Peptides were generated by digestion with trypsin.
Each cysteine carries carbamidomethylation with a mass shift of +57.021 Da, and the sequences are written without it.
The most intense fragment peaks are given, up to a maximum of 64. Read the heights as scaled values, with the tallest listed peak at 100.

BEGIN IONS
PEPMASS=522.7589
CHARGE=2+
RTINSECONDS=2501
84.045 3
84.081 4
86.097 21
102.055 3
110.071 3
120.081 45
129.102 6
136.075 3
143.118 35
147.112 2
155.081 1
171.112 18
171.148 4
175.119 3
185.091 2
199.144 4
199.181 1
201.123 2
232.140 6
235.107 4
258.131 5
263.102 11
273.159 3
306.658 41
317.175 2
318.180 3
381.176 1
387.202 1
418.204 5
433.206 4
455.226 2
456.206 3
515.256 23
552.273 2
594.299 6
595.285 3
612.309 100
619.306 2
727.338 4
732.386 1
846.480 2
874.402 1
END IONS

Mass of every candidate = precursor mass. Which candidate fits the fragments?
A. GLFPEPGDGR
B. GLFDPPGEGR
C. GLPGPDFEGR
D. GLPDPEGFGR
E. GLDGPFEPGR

The answer is B. Matched fragment ions of the b and y series: 6 for A, 12 for B, 4 for C, 4 for D and 4 for E.

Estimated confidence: confident
Fragment assignments: y6 (612.309) | immonium F (120.081) | y6(2+) (306.658) | a2 (143.118) | y5 (515.256) | immonium L/I (86.097) | b2 (171.112) | internal FD (263.102) | y6-H2O (594.299) | y2 (232.140) | y4 (418.204) | y5(2+) (258.131) | b4 (433.206) | internal FD-CO (235.107) | y7 (727.338) | y1 (175.119) | b3 (318.180) | y6-NH3 (595.285) | immonium E (102.055) | immonium E-H2O (84.045) | internal PPGE (381.176) | y8 (874.402) | internal PG (155.081)